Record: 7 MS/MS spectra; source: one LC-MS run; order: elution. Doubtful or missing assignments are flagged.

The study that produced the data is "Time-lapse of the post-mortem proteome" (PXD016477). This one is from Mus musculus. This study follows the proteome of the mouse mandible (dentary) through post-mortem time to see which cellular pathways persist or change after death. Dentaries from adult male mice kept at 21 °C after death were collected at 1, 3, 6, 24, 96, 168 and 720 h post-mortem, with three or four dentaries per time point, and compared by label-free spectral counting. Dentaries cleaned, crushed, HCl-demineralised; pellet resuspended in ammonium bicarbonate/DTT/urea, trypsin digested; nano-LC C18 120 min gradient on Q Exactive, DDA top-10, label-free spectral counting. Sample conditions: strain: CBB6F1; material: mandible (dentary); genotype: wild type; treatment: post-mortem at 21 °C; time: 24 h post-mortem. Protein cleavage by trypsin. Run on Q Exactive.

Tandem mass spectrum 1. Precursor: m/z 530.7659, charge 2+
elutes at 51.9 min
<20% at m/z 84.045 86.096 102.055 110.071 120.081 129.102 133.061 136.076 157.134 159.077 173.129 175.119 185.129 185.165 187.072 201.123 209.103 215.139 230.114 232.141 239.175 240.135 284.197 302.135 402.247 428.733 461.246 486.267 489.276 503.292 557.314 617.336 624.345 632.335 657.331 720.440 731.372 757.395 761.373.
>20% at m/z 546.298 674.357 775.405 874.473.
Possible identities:
* EGLEETLRN [0.99]
Share of listed intensity explained: 20%; Backbone bonds with an ion: 6 of 8; Protein: Neurofilament light polypeptide (Nefl, P08551); Protein positions: 165-173
Fragment matches: y1 at 133.061 | y3 at 402.247 | y4 at 503.292 | y5 at 632.335 | y6 at 761.373 | y7 at 874.473 | b2 at 187.072 | y4-NH3 at 486.267 | y7-H2O++ at 428.733 | a1 at 102.055 | a2 at 159.077 | E-H2O immonium at 84.045 | L/I immonium at 86.096

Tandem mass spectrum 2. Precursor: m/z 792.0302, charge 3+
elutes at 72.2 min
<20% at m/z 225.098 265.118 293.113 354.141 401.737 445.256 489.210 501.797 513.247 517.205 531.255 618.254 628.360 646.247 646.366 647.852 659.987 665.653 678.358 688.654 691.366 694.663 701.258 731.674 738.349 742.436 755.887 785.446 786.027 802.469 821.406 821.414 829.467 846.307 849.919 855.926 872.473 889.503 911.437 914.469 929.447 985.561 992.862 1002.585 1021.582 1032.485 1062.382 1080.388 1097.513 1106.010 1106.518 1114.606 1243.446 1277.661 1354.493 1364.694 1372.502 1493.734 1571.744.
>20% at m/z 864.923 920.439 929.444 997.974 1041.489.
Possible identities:
* YESHESMESYEISPFINRR [0.99]
Share of listed intensity explained: 88%; Backbone bonds with an ion: 12 of 18; Protein: Matrix Gla protein (Mgp, P19788); Protein positions: 20-38
Fragment matches: y6 at 802.469 | y6++ at 401.737 | y7 at 889.503 | y8 at 1002.585 | y8++ at 501.797 | y10++ at 647.852 | y11++ at 691.366 | y12++ at 755.887 | y13++ at 821.406 | y14++ at 864.923 | y15++ at 929.444 | y16++ at 997.974 | y16+++ at 665.653 | y17++ at 1041.489 | y17+++ at 694.663 | y18++ at 1106.010 | b2 at 293.113 | b4 at 517.205 | b5 at 646.247 | b9 at 1080.388 | b11 at 1372.502 | y6-NH3 at 785.446 | y7-NH3 at 872.473 | y8-NH3 at 985.561 | y9-NH3 at 1114.606 | y10-NH3 at 1277.661 | y11-NH3 at 1364.694 | y12-NH3 at 1493.734 | y15-H2O++ at 920.439 | y17-H2O++ at 1032.485 | b7-H2O at 846.307 | b9-H2O at 1062.382 | b11-H2O at 1354.493 | a2 at 265.118 | a4 at 489.210 | a5 at 618.254 | prec-H2O+++ at 786.027 | SH internal at 225.098 | ESH internal at 354.141 | PFINR internal at 628.360 | y18++ iso1 at 1106.518

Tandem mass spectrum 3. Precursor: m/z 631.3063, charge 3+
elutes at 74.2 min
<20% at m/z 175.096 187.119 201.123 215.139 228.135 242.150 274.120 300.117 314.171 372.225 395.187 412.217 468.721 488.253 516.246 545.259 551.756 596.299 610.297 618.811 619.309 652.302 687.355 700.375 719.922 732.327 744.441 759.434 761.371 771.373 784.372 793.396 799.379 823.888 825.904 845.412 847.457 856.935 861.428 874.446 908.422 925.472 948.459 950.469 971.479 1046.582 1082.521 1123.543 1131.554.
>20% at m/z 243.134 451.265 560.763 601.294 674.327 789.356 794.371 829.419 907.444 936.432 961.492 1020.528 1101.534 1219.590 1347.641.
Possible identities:
* HQGSELHFPSVQPSDAGV [0.75]
Fragment matches: y6 at 545.259 | b6 at 652.302 | b7 at 789.356 | b7++ at 395.187 | b8 at 936.432 | b8++ at 468.721 | b10++ at 560.763 | b11 at 1219.590 | b11++ at 610.297 | b12 at 1347.641 | b12++ at 674.327 | b15++ at 823.888 | y3-H2O at 228.135 | b10-H2O++ at 551.756 | b11-H2O++ at 601.294 | a7 at 761.371 | PSD internal at 300.117 | PSVQ internal at 412.217

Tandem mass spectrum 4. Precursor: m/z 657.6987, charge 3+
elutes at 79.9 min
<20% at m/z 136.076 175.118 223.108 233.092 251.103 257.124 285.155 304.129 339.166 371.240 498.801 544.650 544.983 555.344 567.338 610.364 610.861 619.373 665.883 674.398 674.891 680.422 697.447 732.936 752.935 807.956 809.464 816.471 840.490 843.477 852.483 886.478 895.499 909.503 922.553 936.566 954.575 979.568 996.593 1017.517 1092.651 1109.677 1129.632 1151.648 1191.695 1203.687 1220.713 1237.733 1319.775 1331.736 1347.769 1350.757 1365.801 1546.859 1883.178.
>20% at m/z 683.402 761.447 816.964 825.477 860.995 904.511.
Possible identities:
* YSAQGVQQLGLELGRPVR [0.99]
Share of listed intensity explained: 89%; Backbone bonds with an ion: 12 of 17; Protein: Collagen alpha-2(XI) chain (Col11a2, Q64739); Protein positions: 104-121
Fragment matches: y1 at 175.118 | y3 at 371.240 | y6 at 697.447 | y9 at 996.593 | y9++ at 498.801 | y10 at 1109.677 | y10++ at 555.344 | y11 at 1237.733 | y11++ at 619.373 | y12 at 1365.801 | y12++ at 683.402 | y13++ at 732.936 | y14++ at 761.447 | y15++ at 825.477 | y16++ at 860.995 | y17++ at 904.511 | b2 at 251.103 | y5-NH3 at 567.338 | y6-NH3 at 680.422 | y7-NH3 at 809.464 | y8-NH3 at 922.553 | y9-NH3 at 979.568 | y10-NH3 at 1092.651 | y11-NH3 at 1220.713 | y11-H2O++ at 610.364 | y11-NH3++ at 610.861 | y12-H2O++ at 674.398 | y12-NH3++ at 674.891 | y14-NH3++ at 752.935 | y15-H2O++ at 816.471 | y15-NH3++ at 816.964 | y16-NH3++ at 852.483 | y17-H2O++ at 895.499 | b2-H2O at 233.092 | b3-H2O at 304.129 | a2 at 223.108 | QQ internal at 257.124 | QGV internal at 285.155 | Y immonium at 136.076

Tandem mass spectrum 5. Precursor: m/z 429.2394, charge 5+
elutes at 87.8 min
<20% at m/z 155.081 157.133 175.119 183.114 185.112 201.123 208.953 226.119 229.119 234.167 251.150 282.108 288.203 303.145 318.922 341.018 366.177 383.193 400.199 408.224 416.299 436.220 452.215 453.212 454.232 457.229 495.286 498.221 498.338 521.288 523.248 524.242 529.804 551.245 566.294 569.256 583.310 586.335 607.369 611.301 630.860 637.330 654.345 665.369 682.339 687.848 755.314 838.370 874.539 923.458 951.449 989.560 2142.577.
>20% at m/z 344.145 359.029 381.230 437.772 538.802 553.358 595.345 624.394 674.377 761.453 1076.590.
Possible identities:
* LDDLPGALSALSDLHAHKLR [0.99]
Share of listed intensity explained: 72%; Backbone bonds with an ion: 17 of 19
Fragment matches: y1 at 175.119 | y2 at 288.203 | y3 at 416.299 | y4 at 553.358 | y5 at 624.394 | y6 at 761.453 | y6++ at 381.230 | y7 at 874.539 | y7++ at 437.772 | y8 at 989.560 | y8++ at 495.286 | y9 at 1076.590 | y9++ at 538.802 | y10++ at 595.345 | y11++ at 630.860 | y12++ at 674.377 | b2 at 229.119 | b3 at 344.145 | b4 at 457.229 | b6 at 611.301 | b7 at 682.339 | y5-NH3 at 607.369 | y10-H2O++ at 586.335 | y12-H2O++ at 665.369 | a2 at 201.123 | a6 at 583.310 | a7 at 654.345 | PG internal at 155.081 | PGA internal at 226.119 | LH internal at 251.150 | DLH internal at 366.177 | DLPG internal at 383.193 | SDLH internal at 453.212

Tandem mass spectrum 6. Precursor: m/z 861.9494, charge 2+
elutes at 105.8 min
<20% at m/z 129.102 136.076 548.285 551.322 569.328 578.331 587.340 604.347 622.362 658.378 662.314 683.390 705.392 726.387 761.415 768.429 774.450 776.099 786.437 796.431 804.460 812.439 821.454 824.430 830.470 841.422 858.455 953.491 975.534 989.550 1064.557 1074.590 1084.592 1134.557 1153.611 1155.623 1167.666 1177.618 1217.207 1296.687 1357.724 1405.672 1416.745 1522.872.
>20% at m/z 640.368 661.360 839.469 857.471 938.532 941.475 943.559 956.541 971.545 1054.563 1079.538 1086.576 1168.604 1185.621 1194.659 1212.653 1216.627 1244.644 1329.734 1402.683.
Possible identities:
* TGLTTLAQAVQAGYEVT [0.99]
Share of listed intensity explained: 28%; Backbone bonds with an ion: 8 of 16; Protein: Flavin reductase (NADPH) (Blvrb, Q923D2); Protein positions: 15-31
Fragment matches: b6 at 587.340 | b7 at 658.378 | b8 at 786.437 | b9 at 857.471 | b10 at 956.541 | b11 at 1084.592 | b12 at 1155.623 | b13 at 1212.653 | b6-H2O at 569.328 | b7-H2O at 640.368 | b8-H2O at 768.429 | b9-H2O at 839.469 | b10-H2O at 938.532 | b13-H2O at 1194.659 | b14-H2O at 1357.724 | Y immonium at 136.076

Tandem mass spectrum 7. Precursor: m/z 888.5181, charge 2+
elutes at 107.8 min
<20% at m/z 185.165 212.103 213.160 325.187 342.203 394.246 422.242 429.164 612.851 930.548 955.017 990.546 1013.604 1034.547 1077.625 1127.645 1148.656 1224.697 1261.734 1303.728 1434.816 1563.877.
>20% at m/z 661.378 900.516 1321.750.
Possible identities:
* LVEIPPNLPSSLVELR [0.90]
Share of listed intensity explained: 90%; Backbone bonds with an ion: 7 of 15; Protein: Biglycan (Bgn, P28653); Protein positions: 151-166
Fragment matches: y8 at 900.516 | y9 at 1013.604 | y10 at 1127.645 | y11 at 1224.697 | y11++ at 612.851 | y12 at 1321.750 | y12++ at 661.378 | y14 at 1563.877 | b2 at 213.160 | b3 at 342.203 | y12-H2O at 1303.728 | a2 at 185.165 | PN internal at 212.103 | PNL internal at 325.187 | IPPN internal at 422.242